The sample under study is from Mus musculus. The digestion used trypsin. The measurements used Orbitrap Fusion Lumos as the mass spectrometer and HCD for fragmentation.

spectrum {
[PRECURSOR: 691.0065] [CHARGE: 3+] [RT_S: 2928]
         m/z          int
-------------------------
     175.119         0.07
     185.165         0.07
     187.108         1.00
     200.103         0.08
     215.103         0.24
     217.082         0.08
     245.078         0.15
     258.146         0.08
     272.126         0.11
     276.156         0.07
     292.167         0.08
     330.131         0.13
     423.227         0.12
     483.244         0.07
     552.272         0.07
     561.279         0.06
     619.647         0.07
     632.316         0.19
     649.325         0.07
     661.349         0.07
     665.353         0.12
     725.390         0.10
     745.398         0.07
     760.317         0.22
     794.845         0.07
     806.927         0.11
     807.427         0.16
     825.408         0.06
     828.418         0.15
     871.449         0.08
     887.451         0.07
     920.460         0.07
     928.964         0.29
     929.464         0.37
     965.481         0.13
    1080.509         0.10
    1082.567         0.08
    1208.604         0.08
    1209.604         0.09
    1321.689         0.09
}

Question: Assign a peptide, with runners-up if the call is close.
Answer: DVDEYKLKDHYLEFEK
Certainty: 0.99

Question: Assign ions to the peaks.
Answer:
m/z 187.108: a2
m/z 929.464: y14^2+i
m/z 928.964: y14^2
m/z 215.103: b2
m/z 807.427: y12^2+i
m/z 828.418: y6
m/z 245.078: int(DE)
m/z 330.131: b3
m/z 965.481: y7
m/z 423.227: y3
m/z 665.353: y5
m/z 806.927: y12^2
m/z 725.390: y11^2
m/z 1080.509: y8
m/z 1321.689: y10
m/z 1209.604: y9+i
m/z 1208.604: y9
m/z 292.167: int(YK)
m/z 871.449: y13^2
m/z 217.082: int(DE-CO)
m/z 258.146: y2-H2O
m/z 552.272: y4
m/z 276.156: y2
m/z 619.647: y14^3
m/z 483.244: y7^2
m/z 661.349: y10^2